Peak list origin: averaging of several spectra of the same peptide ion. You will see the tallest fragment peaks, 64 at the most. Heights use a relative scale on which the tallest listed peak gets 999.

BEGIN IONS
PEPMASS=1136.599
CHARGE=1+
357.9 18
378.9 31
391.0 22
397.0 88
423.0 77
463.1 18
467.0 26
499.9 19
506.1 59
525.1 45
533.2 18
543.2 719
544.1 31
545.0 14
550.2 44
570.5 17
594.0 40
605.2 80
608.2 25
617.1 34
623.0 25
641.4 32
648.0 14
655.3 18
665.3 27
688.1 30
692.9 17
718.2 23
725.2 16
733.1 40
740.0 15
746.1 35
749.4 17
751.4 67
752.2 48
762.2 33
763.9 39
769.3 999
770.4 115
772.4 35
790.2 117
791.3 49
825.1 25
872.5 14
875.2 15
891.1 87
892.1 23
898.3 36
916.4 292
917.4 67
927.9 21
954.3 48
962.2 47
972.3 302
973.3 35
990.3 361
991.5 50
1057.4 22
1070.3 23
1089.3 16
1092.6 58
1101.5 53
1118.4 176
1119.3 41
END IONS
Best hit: GYFPEPVTVK 0.99
Molecular formula: C55H81N11O15
Matched intensity: 67%
Bonds covered: 6 of 9
Protein's organism: Rattus norvegicus
Residues the ladder does not order: G1-Y2, P4-E5, P6-V7
Assigned peaks:
y(5): 543.2
y(7): 769.3
y(8): 916.4
b(7): 790.2
b(8): 891.1
b(9): 990.3
b(9)-18: 972.3
p-18: 1118.4
y(5) isotope: 544.1
y(7) isotope: 770.4
b(7) isotope: 791.3
b(8) isotope: 892.1
y(8) isotope: 917.4
b(9)-18 isotope: 973.3

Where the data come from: This one is from Rattus norvegicus. Ion dissociation was performed by CID. Fragment masses are of low resolution, good to about 0.5 m/z.